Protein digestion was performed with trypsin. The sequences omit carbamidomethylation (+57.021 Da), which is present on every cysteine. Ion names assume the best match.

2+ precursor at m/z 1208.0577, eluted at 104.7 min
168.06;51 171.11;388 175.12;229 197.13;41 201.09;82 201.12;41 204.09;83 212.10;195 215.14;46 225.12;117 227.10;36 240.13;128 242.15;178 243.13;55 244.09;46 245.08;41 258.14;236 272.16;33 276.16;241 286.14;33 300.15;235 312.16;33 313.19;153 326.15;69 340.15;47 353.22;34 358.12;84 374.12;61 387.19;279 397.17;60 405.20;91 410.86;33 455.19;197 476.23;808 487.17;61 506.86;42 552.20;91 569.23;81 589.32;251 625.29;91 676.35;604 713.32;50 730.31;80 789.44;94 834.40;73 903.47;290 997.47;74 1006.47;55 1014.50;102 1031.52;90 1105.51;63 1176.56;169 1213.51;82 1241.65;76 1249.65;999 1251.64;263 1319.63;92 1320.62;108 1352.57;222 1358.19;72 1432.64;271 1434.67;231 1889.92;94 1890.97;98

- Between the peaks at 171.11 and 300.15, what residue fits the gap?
  A difference of 129.04 is observed; it matches glutamate (E), residue mass 129.04.

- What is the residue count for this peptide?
  Its length is 21 residues.

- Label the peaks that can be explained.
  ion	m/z
y2 +EK	276.16
y3 +E	405.20
y4 +A	476.23
y5 +I	589.32
y6 +S	676.35
y7 +L	789.44
y8 +N	903.47
y9 +Q	1031.52
y11 +CQ	1319.63
b2 +GL	171.11
b3 +E	300.15
y2-18	258.14
y3-18	387.19
y9-17	1014.50
a3	272.16
internal-AE	201.09
internal-LS	201.12
internal-PN	212.10
internal-LE-28	215.14
internal-LE-18	225.12
internal-LE	243.13
internal-NE	244.09
internal-PNN	326.15
internal-PNNE	455.19
internal-PNNEN	569.23

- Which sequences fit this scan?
  GLELDPNNENCQQNLSIAEEK
Probability correct: 99%
Runners-up: none

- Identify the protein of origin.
  Putative heat shock protein 70 (Hsp70)-interacting protein (A0A3Q0KH17), residues 177 to 197.

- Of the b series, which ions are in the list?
  b2 and b3.

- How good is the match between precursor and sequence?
  The calculated m/z comes out at 1208.0583, for an error of -0.5 ppm.

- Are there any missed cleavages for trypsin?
  Count: 0.